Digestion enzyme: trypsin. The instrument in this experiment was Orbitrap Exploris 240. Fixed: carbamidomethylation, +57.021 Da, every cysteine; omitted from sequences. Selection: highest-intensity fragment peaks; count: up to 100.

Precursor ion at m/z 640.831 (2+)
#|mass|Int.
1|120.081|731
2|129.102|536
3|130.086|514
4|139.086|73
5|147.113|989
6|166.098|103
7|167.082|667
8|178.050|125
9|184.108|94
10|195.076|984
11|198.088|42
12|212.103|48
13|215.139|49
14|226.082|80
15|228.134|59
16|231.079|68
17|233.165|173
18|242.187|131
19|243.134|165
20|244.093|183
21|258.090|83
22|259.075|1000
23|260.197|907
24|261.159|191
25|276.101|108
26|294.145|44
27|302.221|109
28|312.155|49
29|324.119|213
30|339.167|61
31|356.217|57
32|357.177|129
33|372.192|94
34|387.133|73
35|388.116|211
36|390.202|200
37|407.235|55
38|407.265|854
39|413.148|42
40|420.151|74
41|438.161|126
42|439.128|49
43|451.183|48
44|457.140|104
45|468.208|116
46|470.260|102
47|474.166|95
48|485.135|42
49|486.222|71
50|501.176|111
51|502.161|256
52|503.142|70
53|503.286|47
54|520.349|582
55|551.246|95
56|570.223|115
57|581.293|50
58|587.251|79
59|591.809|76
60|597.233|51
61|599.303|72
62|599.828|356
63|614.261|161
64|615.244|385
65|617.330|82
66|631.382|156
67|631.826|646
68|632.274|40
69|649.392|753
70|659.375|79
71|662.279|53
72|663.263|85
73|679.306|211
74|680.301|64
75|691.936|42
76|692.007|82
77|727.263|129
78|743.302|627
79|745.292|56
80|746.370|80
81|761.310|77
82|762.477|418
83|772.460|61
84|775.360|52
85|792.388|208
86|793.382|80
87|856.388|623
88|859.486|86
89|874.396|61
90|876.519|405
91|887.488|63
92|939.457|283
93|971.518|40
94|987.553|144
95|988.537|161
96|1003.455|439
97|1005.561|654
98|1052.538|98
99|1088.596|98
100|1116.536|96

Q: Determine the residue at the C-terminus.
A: Lysine, K.

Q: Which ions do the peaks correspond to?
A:
| m/z | ion |
|---|---|
| 147.11 | y1 |
| 260.20 | y2 |
| 407.27 | y3 |
| 520.35 | y4 |
| 649.39 | y5 |
| 762.48 | y6 |
| 876.52 | y7 |
| 1005.56 | y8 |
| 503.29 | y8 2+ |
| 276.10 | b2 |
| 632.27 | b5 |
| 761.31 | b6 |
| 874.40 | b7 |
| 129.10 | y1-H2O |
| 130.09 | y1-NH3 |
| 242.19 | y2-H2O |
| 631.38 | y5-H2O |
| 859.49 | y7-NH3 |
| 987.55 | y8-H2O |
| 988.54 | y8-NH3 |
| 1088.60 | y9-CH4SO |
| 212.10 | b2-CH4SO |
| 258.09 | b2-H2O |
| 259.08 | b2-NH3 |
| 387.13 | b3-H2O |
| 388.12 | b3-NH3 |
| 501.18 | b4-H2O |
| 502.16 | b4-NH3 |
| 614.26 | b5-H2O |
| 615.24 | b5-NH3 |
| 743.30 | b6-H2O |
| 856.39 | b7-H2O |
| 1003.46 | b8-H2O |
| 1116.54 | b9-H2O |
| 631.83 | parent-H2O 2+ |
| 215.14 | int IE-CO |
| 226.08 | int EN-H2O |
| 228.13 | int NI |
| 233.17 | int LF-CO |
| 243.13 | int IE |
| 244.09 | int EN |
| 261.16 | int LF |
| 339.17 | int ENI-H2O |
| 356.22 | int IEL |
| 357.18 | int ENI |
| 372.19 | int ELF-H2O |
| 390.20 | int ELF |
| 470.26 | int NIEL |
| 486.22 | int ENIE |
| 120.08 | immonium F |

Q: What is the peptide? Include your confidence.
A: {"QM(ox)ENIELFLK": "secure"}

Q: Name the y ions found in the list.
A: y1, y2, y3, y4, y5, y6, y7 and y8.

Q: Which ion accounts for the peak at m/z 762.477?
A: The ion observed at m/z 762.477 is y6. It represents the last 6 residues (IELFLK), charge 1+.

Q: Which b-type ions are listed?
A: b2, b5, b6 and b7.

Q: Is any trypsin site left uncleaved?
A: Count: 0.